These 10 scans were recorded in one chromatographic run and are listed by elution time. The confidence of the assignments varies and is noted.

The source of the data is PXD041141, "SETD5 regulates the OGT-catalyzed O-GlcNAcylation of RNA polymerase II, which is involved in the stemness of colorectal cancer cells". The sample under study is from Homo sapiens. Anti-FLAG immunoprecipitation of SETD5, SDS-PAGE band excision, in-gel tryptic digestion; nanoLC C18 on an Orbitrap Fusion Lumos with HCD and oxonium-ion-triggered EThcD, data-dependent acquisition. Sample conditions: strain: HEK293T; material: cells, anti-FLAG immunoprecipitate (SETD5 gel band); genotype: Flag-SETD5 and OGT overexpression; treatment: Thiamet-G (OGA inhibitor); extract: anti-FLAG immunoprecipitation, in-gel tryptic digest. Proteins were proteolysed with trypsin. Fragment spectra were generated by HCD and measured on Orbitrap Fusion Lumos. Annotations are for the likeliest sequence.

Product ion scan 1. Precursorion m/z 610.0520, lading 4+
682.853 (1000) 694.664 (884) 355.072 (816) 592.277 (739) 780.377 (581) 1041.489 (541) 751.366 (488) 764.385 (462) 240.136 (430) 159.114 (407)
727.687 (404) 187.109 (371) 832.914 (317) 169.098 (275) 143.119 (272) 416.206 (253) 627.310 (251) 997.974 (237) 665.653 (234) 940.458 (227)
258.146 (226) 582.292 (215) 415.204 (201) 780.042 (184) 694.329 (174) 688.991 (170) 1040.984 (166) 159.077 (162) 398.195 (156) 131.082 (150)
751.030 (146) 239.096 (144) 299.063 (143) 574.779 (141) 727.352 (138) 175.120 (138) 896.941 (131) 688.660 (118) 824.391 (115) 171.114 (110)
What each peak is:
- internal SA-28, 131.082
- internal AV-28, 143.119
- internal SA, 159.077
- a2, 159.114
- b2-18, 169.098
- internal AV, 171.114
- y1, 175.120
- b2, 187.109
- b3-18, 240.136
- b3, 258.146
- y16^3, 627.310
- y12^2, 682.853
- y18^3, 694.329
- y19^3, 727.352
- y20^3, 751.030
- y13^2, 764.385
- y21^3, 780.042
- y14-17^2, 824.391
- y14^2, 832.914
- y15^2, 896.941
- y16^2, 940.458
- y18^2, 1040.984
- b20-18^2, 1041.489
Best hit: VSAVSNSQHYPHR[+14.0157]GSGGVHQYR (0.30)

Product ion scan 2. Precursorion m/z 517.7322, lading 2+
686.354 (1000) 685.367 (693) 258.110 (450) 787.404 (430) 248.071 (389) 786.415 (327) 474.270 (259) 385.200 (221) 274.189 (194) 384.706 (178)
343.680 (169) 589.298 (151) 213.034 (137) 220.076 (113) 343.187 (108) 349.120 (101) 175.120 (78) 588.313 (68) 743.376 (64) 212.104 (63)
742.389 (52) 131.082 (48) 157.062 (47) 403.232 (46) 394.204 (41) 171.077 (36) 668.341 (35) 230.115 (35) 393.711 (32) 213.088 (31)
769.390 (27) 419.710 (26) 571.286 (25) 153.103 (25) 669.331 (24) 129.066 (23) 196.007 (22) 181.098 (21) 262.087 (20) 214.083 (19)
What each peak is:
- y1, 175.120
- internal PN[+0.9840], 213.088
- a2, 220.076
- b2, 248.071
- internal C[+57.0215]T, 262.087
- y2, 274.189
- y6^2, 343.680
- b3, 349.120
- y7-18^2, 385.200
- y7^2, 394.204
- y3, 403.232
- y4, 474.270
- y5-18, 571.286
- y5, 589.298
- y6-18, 668.341
- y6, 686.354
- y7-18, 769.390
- y7, 787.404
Best hit: SC[+57.0215]TPN[+0.9840]AEVR (0.95)

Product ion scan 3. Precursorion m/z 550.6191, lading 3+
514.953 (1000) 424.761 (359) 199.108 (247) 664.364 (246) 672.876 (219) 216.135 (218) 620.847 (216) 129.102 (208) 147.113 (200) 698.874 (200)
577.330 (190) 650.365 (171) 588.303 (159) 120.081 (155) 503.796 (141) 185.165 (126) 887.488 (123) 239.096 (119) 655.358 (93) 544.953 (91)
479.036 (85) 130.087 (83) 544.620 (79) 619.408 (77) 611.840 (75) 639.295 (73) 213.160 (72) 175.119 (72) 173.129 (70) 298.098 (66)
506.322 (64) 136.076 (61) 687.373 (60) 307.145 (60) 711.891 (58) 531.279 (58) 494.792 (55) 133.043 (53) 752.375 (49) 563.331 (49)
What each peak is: -
Best hit: no peptide assigned

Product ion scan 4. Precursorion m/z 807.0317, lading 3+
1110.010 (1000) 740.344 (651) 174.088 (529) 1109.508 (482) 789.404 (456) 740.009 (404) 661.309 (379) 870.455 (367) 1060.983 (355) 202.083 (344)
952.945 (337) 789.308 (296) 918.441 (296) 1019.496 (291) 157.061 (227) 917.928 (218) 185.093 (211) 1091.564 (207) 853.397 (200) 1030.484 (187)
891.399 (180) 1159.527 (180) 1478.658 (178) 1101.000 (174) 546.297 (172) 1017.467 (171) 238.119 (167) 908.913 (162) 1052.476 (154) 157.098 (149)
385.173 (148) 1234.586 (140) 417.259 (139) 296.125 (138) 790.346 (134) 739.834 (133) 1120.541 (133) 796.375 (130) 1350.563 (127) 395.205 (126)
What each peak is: -
Best hit: none found

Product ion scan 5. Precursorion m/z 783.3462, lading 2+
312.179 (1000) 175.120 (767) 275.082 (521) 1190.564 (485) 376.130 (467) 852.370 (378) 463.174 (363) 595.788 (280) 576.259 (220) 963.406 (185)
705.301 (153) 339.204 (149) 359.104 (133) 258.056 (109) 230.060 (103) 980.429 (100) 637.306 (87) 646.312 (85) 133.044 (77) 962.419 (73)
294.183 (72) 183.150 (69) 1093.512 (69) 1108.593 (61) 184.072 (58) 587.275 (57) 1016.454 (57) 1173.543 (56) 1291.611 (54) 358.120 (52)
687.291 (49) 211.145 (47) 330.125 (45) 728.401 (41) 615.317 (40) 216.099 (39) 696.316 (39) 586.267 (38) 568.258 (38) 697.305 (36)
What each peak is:
- a1, 133.044
- y1, 175.120
- internal PL-28, 183.150
- internal PL, 211.145
- internal NT, 216.099
- b2-17, 258.056
- b2, 275.082
- y2, 312.179
- internal PLQ, 339.204
- b3-18, 358.120
- b3-17, 359.104
- b3, 376.130
- y3, 463.174
- b5-18, 568.258
- y4, 576.259
- b5, 586.267
- y9-17^2, 587.275
- y9^2, 595.788
- internal PLQFE, 615.317
- y10-18^2, 637.306
- y10^2, 646.312
- y5-18, 687.291
- b6-18, 696.316
- b6-17, 697.305
- y5, 705.301
- internal PLQFEL, 728.401
- y6, 852.370
- y7-18, 962.419
- y7-17, 963.406
- y7, 980.429
- y8, 1093.512
- y9-17, 1173.543
- y9, 1190.564
- y10, 1291.611
Best hit: C[+57.0215]NTPLQFELC[+47.9847]HR (0.90)

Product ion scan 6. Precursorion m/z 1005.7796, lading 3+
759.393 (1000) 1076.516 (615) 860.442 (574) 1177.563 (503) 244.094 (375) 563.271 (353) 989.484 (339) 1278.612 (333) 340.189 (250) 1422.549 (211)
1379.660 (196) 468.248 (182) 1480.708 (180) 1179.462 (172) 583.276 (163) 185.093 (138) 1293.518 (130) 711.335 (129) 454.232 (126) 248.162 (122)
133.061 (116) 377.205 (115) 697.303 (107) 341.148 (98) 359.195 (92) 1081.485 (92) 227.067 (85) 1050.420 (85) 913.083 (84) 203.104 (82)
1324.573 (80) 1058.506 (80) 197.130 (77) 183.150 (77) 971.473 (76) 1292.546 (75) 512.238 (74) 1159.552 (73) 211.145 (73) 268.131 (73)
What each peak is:
- internal PL-28, 183.150
- internal TT-18, 185.093
- internal PV, 197.130
- internal TT, 203.104
- internal PL, 211.145
- b2-17, 227.067
- b2, 244.094
- y2, 248.162
- internal PLE, 340.189
- b3, 341.148
- y3-18, 359.195
- y3, 377.205
- b4, 454.232
- internal QPLE, 468.248
- internal PVGEE, 512.238
- y5, 563.271
- b5, 583.276
- b6, 711.335
- y7, 759.393
- y8, 860.442
- y9-18, 971.473
- y9, 989.484
- y10-18, 1058.506
- y10, 1076.516
- y11-18, 1159.552
- y11, 1177.563
- y12, 1278.612
- b11, 1293.518
- b12-98, 1324.573
- y13, 1379.660
- b12, 1422.549
- y14, 1480.708
Best hit: DQPLEQSNS[+79.9663]DVEITTTTSETPVGEETK (0.60); else DQPLEQS[+79.9663]NSDVEITTTTSETPVGEETK (0.35)
Localization is not certain.

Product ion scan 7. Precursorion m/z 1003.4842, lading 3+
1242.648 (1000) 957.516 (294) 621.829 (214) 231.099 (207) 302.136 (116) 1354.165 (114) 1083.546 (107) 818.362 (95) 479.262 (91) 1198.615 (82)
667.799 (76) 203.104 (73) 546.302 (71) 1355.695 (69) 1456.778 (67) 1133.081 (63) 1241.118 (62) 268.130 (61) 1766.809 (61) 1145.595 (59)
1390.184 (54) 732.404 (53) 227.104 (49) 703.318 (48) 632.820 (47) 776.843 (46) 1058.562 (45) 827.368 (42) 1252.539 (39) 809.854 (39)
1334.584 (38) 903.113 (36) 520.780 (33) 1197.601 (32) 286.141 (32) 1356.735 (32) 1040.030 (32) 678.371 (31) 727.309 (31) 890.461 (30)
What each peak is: -
Best hit: unidentified

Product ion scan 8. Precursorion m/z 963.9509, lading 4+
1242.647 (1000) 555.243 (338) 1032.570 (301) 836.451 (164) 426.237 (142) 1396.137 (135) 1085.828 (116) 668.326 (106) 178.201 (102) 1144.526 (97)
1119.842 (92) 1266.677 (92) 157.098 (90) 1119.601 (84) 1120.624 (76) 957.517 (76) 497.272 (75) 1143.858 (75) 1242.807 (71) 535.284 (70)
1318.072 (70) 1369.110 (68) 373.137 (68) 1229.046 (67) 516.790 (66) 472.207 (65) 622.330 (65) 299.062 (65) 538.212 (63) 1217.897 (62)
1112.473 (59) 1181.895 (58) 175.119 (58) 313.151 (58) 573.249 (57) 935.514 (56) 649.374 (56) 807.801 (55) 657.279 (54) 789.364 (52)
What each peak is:
- a2, 157.098
- y1, 175.119
- b3, 313.151
- b4, 426.237
- b5, 497.272
- y10^2, 516.790
- y5, 535.284
- y8, 836.451
- y9, 935.514
- y10, 1032.570
- y30^3, 1085.828
- y11, 1119.601
- y12, 1266.677
Best hit: SPQLATPGSSHPGEEEC[+57.0215]RN[+0.9840]GYSLMFSPVTSLTTASR (0.90)

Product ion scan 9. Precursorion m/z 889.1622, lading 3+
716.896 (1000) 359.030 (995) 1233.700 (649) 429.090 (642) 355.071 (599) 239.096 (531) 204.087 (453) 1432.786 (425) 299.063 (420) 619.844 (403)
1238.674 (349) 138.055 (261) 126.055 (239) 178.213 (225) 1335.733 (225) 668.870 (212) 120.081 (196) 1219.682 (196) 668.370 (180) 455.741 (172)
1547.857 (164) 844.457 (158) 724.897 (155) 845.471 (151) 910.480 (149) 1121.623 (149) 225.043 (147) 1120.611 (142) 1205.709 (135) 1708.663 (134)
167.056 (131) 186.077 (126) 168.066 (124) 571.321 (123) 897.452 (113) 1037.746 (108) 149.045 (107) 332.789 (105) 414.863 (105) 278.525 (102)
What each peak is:
- b8^2, 455.741
- y11^2, 571.321
- y12^2, 619.844
- y13^2, 668.370
- y13^2 13C, 668.870
- y14^2, 716.896
- y8, 844.457
- b8, 910.480
- b10, 1120.611
- b10 13C, 1121.623
- a11, 1205.709
- b11, 1233.700
- y12, 1238.674
- y13, 1335.733
- y14, 1432.786
Best hit: R[+14.0157]NPNATELPLLPPPPSLPTIGAETR (0.25); else RNPNATE[+14.0157]LPLLPPPPSLPTIGAETR (0.10)
Localization is not certain.

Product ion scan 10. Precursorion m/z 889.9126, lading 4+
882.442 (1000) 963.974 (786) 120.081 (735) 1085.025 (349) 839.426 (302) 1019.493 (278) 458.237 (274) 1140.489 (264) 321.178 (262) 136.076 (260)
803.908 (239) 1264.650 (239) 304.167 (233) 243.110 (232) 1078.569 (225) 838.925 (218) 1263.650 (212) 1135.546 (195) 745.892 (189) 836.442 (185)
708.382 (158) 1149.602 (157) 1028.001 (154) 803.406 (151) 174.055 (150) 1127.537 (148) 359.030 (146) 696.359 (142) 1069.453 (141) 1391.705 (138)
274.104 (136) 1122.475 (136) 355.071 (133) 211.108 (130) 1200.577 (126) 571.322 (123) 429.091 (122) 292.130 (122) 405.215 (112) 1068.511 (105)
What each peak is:
- imm F, 120.081
- imm Y, 136.076
- internal NQ, 243.110
- internal SAD, 274.104
- internal W[+3.9949]T, 292.130
- b2, 304.167
- y3, 321.178
- b3, 405.215
- y4, 458.237
- y5, 571.322
- y12^2, 696.359
- y6, 708.382
- y13^2, 745.892
- y14^2, 803.406
- y14^2 13C, 803.908
- y7, 836.442
- y15^2, 838.925
- y15^2 13C, 839.426
- y16^2, 882.442
- y17^2, 963.974
- y18-17^2, 1019.493
- y18^2, 1028.001
- b8, 1069.453
- y9, 1078.569
- y19^2, 1085.025
- b9-18, 1122.475
- y20^2, 1135.546
- b9, 1140.489
- y10, 1149.602
- y21-17^2, 1200.577
- y11, 1263.650
- y11 13C, 1264.650
- y12, 1391.705
Best hit: LW[+3.9949]TDQYEEAFTNQYSADVQNALEQHLHSSK (0.90)